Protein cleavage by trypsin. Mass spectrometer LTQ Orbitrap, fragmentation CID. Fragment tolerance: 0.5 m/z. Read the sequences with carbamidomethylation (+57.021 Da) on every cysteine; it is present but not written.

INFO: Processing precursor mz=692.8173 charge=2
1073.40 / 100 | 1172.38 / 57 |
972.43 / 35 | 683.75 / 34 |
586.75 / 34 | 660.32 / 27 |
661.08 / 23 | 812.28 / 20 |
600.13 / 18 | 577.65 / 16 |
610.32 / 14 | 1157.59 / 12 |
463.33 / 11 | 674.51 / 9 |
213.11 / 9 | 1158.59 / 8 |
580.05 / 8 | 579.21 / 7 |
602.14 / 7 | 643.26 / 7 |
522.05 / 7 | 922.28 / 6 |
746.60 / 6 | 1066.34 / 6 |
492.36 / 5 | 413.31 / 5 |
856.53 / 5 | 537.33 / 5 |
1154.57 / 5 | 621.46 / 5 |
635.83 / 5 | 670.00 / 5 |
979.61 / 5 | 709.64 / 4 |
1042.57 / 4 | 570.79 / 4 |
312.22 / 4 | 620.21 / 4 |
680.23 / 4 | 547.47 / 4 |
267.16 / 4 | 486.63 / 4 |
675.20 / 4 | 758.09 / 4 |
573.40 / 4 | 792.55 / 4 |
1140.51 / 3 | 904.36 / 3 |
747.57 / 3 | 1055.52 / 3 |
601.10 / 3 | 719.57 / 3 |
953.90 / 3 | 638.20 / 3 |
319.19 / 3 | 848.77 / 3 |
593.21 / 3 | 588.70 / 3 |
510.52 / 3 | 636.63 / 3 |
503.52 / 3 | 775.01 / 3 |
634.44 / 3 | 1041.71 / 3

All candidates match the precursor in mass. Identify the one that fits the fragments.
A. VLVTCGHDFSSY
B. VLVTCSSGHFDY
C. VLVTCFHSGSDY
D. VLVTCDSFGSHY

D fits best. Number of matched b and y ions: 14 for A, 16 for B, 13 for C and 20 for D.

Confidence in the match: almost certain
Explained peaks:
319.19: y2
463.33: y4
610.32: y5
812.28: y7
972.43: y8
1073.40: y9
1172.38: y10
586.75: y10^2
213.11: b2
312.22: b3
413.31: b4
573.40: b5
922.28: b8
979.61: b9
1066.34: b10
577.65: y10-18^2
904.36: b8-18
660.32: a6
683.75: precursor-18^2